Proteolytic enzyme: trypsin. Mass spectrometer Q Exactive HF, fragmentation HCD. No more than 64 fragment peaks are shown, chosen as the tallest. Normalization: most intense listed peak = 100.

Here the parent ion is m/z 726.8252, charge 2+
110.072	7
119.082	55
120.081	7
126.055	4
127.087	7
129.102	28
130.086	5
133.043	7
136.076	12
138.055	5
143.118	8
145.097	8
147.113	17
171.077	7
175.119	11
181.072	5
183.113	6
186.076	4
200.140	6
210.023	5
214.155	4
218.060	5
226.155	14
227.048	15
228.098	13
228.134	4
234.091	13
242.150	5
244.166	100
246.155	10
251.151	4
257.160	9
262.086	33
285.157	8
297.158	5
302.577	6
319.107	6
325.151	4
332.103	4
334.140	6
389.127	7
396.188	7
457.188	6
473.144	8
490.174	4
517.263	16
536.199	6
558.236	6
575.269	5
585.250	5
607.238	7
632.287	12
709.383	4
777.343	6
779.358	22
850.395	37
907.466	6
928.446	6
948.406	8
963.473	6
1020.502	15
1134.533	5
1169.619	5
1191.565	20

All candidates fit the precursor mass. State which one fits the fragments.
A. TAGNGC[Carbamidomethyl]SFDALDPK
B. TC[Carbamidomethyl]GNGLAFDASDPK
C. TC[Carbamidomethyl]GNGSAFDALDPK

B - TC[Carbamidomethyl]GNGLAFDASDPK. Matched fragment ions of the b and y series: 2 for A, 13 for B and 9 for C.

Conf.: almost certain, 99%
Marked peaks:
y2	244.166
y8	850.395
b2	262.086
y1-H2O	129.102
y7	779.358
y12	1191.565
y1	147.113
y5	517.263
y10	1020.502
y2-H2O	226.155
a2	234.091
y6	632.287
internal NGL	285.157
b5-NH3	473.144
internal C[Carbamidomethyl]GNG	389.127
immonium C(cam)	133.043
immonium F	120.081
y9	963.473
b3	319.107
internal AFD	334.140
internal GLA	242.150
y11	1134.533
y1-NH3	130.086
b6-H2O	585.250
internal C[Carbamidomethyl]G	218.060
b5	490.174
internal C[Carbamidomethyl]GN	332.103